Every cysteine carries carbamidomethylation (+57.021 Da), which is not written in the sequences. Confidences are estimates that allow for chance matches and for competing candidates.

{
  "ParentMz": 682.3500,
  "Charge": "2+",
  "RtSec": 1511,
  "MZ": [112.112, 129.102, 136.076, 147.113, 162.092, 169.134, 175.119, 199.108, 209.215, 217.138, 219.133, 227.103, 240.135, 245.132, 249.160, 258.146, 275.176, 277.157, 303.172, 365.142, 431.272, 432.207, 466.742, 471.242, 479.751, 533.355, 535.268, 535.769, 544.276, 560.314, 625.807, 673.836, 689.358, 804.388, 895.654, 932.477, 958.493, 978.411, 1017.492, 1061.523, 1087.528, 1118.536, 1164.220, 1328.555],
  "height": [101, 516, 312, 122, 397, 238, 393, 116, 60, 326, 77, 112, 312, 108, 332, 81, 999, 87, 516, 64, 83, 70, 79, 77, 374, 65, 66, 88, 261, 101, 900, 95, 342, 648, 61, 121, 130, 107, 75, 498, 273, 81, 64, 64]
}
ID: unassigned
Neutral mass: 1362.685 Da

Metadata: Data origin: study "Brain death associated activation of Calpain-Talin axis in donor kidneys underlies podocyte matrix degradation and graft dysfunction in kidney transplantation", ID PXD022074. Taxonomy: Homo sapiens. The protease here was trypsin. MS used: Q Exactive HF.